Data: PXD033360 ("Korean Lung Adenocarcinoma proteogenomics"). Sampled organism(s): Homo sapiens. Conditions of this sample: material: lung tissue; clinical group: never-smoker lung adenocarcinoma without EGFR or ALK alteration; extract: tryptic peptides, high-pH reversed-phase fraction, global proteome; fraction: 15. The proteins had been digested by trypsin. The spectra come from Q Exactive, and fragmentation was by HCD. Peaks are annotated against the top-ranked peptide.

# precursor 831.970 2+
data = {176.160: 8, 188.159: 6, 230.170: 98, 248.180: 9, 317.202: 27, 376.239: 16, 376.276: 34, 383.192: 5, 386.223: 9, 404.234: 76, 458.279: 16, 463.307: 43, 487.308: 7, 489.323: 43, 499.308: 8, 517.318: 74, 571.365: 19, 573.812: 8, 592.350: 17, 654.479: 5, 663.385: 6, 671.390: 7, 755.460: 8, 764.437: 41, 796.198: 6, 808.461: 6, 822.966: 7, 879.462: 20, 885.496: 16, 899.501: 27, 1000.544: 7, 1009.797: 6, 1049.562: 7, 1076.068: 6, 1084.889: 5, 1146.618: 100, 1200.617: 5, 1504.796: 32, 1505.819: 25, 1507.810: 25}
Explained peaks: y1 (376.28), y2 (463.31), y3 (592.35), y4 (663.39), y5 (764.44), y6 (879.46), y8 (1049.56), y9 (1146.62), y9^2 (573.81), b1 (317.20), b2 (404.23), b3 (517.32), b5 (671.39), b7 (899.50), b8 (1000.54), b10 (1200.62), b2-H2O (386.22), b3-H2O (499.31), a2 (376.24), a3 (489.32), parent-H2O^2 (822.97), int PGLD (383.19), cleaved tag (230.17)
Best candidate: (tmt)-SSLPGLDTAESK(tmt), probability 0.99
Molecular formula: C66[13C]8H125N15[15N]2O25; Theoretical neutral mass: 1661.9242 Da; Matched intensity: 77%; Order not fixed by the main ion series: none